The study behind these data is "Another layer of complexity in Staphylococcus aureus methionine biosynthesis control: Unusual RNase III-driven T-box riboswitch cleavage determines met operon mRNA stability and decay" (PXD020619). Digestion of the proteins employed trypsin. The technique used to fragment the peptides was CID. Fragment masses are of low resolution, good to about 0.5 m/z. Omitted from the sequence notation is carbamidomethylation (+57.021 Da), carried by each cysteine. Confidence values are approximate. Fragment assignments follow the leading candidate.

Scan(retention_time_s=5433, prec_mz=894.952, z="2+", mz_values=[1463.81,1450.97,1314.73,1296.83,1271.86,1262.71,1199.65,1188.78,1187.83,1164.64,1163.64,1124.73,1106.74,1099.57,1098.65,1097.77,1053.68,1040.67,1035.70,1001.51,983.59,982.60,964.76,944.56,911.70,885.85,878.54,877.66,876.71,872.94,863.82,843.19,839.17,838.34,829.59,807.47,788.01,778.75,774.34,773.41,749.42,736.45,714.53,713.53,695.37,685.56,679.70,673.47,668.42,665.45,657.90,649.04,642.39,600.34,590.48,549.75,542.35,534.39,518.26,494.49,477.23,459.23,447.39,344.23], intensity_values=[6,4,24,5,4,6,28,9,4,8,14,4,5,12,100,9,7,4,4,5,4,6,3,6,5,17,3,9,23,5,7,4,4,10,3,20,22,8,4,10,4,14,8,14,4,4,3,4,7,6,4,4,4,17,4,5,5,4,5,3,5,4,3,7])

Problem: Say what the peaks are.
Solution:
518.26: y4
665.45: y5 +F
736.45: y6 +A
807.47: y7 +A
944.56: y8 +H
1001.51: y9 +G
1098.65: y10 +P
1199.65: y11 +T
600.34: y11^2+
1314.73: y12 +D
657.90: y12^2+
788.01: y14^2+ +FL
838.34: y15^2+ +T
590.48: b5
982.60: b9
1053.68: b10 +A
1124.73: b11 +A
1271.86: b12 +F
344.23: b3-H2O
673.47: b6-H2O
1035.70: b10-H2O
1106.74: b11-H2O
447.39: a4
885.85: p-H2O^2+
1099.57: y10 M+1

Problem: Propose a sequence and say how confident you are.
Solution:
#1 ITFLDTPGHAAFTTMR(+10) (99%)

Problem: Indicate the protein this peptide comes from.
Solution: Translation initiation factor IF-2 (infB, A6QGG8), residues 258 to 273.

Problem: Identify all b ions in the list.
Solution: b5, b9, b10, b11 and b12.

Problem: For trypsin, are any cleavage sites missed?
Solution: No missed cleavages.

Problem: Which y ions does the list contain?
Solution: y4, y5, y6, y7, y8, y9, y10, y11, y12, y14 and y15.